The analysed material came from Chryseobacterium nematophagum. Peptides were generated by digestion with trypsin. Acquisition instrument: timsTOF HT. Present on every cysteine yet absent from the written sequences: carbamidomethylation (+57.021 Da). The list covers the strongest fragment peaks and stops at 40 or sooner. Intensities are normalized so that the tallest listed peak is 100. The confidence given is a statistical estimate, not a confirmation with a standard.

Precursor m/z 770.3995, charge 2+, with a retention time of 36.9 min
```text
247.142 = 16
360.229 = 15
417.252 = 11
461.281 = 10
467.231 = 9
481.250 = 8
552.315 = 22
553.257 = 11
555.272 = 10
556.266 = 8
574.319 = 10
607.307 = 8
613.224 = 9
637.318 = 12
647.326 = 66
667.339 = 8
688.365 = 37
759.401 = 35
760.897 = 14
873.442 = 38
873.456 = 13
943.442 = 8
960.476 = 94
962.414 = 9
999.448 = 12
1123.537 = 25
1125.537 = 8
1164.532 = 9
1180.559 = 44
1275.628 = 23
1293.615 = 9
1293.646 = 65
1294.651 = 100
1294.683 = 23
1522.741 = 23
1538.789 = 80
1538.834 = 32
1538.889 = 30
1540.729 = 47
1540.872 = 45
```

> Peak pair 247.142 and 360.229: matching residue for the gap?
The spacing of 113.087 matches leucine or isoleucine (L/I), whose residue mass is 113.084.

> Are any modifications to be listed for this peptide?
No, none to report.

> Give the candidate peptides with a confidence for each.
{"FVLGYSNANNEIAK": "almost certain, 99%"}

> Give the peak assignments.
247.142,b2
360.229,b3
417.252,b4
574.319,y5
647.326,y12++
667.339,b6
688.365,y6
759.401,y7
873.442,y8
943.442,y9-NH3
960.476,y9
1123.537,y10
1180.559,y11
1275.628,y12-H2O
1293.646,y12
1294.651,y12 isotope

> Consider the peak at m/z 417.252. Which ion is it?
That's b4 at m/z 417.252, in other words the first 4 residues (FVLG), charge 1+.